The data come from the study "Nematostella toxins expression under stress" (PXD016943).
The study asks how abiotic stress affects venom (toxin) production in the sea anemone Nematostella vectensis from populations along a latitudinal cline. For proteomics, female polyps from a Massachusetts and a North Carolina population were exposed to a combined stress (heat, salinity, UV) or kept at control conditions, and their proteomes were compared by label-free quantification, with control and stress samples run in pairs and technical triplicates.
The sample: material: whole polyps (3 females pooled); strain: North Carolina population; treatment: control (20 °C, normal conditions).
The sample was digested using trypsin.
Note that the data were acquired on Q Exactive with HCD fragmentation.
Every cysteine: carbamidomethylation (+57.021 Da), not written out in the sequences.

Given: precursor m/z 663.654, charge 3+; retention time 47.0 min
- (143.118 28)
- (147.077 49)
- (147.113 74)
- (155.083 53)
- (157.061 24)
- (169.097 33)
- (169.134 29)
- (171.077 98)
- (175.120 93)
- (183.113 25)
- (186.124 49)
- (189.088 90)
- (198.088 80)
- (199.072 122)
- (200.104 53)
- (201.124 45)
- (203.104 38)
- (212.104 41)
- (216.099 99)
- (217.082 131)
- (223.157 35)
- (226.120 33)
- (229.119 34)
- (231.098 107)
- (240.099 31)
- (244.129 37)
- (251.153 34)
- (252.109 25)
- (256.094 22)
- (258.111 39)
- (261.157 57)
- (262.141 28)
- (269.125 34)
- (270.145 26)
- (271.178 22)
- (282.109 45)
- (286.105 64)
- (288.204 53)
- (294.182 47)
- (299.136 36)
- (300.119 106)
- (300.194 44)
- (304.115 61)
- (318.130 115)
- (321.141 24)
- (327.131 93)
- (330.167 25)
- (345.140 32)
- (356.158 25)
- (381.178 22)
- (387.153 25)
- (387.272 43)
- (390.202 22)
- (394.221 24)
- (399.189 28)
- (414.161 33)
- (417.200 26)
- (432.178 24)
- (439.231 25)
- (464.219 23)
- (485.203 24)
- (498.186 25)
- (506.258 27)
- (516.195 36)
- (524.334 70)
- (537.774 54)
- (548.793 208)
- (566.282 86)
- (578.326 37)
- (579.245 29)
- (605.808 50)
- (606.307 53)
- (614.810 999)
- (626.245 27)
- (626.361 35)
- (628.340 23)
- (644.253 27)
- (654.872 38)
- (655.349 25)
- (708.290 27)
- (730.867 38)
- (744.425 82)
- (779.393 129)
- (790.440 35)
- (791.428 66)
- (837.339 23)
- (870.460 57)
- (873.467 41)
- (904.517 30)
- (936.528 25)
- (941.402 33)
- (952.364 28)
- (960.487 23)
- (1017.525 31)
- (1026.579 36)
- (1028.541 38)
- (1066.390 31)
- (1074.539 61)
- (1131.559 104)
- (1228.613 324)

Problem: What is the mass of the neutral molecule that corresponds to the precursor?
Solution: 1987.940 Da, i.e. (m/z − 1.00728) × 3.

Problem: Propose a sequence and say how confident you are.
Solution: GASESTEVPGGGSEGYHVLR [almost certain]

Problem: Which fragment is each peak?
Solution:
| m/z | ion |
|---|---|
| 155.083 | internal PG |
| 171.077 | internal ST-H2O |
| 175.120 | y1+ |
| 189.088 | internal ST |
| 198.088 | b3-H2O+ |
| 199.072 | internal SE-H2O |
| 201.124 | internal EV-CO |
| 203.104 | internal TE-CO |
| 212.104 | internal PGG |
| 216.099 | b3+ |
| 217.082 | internal SE |
| 229.119 | internal EV |
| 231.098 | internal TE |
| 269.125 | internal PGGG |
| 271.178 | y2-NH3+ |
| 286.105 | internal SES-H2O |
| 288.204 | y2+ |
| 300.119 | internal EST-H2O |
| 304.115 | internal SES |
| 318.130 | internal EST |
| 327.131 | b4-H2O+ |
| 330.167 | internal TEV |
| 345.140 | b4+ |
| 356.158 | internal PGGGS |
| 387.272 | y3+ |
| 414.161 | b5-H2O+ |
| 417.200 | internal STEV |
| 432.178 | b5+ |
| 485.203 | internal PGGGSE |
| 524.334 | y4+ |
| 537.774 | y10++ |
| 566.282 | y11++ |
| 605.808 | y12-H2O++ |
| 606.307 | y12-H2O++ iso1 |
| 614.810 | y12++ |
| 644.253 | b7-H2O+ |
| 655.349 | y13-H2O++ |
| 744.425 | y6+ |
| 779.393 | y15++ |
| 873.467 | y7+ |
| 960.487 | y8+ |
| 1017.525 | y9+ |
| 1074.539 | y10+ |
| 1131.559 | y11+ |
| 1228.613 | y12+ |

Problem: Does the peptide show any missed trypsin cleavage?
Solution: Zero.

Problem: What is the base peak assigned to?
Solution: Assignment for m/z 614.810: y12++, i.e. the last 12 residues (PGGGSEGYHVLR), charge 2+.